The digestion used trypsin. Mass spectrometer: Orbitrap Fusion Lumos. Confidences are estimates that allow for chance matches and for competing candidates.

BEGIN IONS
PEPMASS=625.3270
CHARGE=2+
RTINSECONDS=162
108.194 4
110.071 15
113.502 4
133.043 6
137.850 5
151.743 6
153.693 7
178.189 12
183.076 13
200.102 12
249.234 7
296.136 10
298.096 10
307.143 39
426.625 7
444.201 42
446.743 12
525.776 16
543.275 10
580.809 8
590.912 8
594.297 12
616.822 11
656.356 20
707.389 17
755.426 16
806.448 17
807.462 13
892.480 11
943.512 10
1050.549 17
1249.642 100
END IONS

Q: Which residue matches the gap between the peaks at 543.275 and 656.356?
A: Between the peaks lies a gap of 113.081, matching leucine or isoleucine (L/I), for which the residue mass is 113.084.

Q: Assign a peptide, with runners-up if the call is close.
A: AQGTHVLVHC[+57.0215]K (high)

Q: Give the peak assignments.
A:
imm H	110.071
imm C(cam)	133.043
b2-NH3	183.076
b2	200.102
GTH internal	296.136
HC[+57.0215] internal	298.096
y2	307.143
y3	444.201
y7++	446.743
y9++	525.776
y4	543.275
y10-H2O++	580.809
b6	594.297
p-NH3++	616.822
y5	656.356
b7	707.389
y6	755.426
b8	806.448
y7	892.480
b9	943.512
y9	1050.549
p	1249.642

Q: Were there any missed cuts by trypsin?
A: It has none.

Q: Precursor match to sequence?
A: Error -0.2 ppm vs. calculated m/z 625.3271.